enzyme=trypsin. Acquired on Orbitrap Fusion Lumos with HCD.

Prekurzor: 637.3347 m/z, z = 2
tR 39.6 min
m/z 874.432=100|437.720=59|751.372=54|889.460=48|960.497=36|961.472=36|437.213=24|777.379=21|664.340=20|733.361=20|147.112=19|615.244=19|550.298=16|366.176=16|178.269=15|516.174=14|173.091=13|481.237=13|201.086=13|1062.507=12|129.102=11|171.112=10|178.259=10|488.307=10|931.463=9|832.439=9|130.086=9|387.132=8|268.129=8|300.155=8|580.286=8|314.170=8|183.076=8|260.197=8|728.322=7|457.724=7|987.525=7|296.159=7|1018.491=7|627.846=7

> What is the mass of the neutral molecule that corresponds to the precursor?
Multiplying (m/z − 1.00728) by 2 gives a neutral mass of 1272.655 Da.

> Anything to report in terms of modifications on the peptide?
Modifications to report: none.

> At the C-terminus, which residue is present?
Lysine, written K.

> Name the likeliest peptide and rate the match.
EALAGGEASLVEK [confident, 99%]

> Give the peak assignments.
y9	889.46
y10	960.50
y1	147.11
a2	173.09
b6-18	481.24
b2	201.09
y1-18	129.10
y4	488.31
y8	832.44
y1-17	130.09
b3	314.17
b2-18	183.08
b3-18	296.16
Another precursor seems to contribute: LDHALNSPTSPC(cam)EEVIK, charge 3, m/z 637.31; its peaks: y2 260.20, b3 366.18, b4 437.21, b5 550.30, b6 664.34, b7 751.37, y6 777.38, y7 874.43, y9 1062.51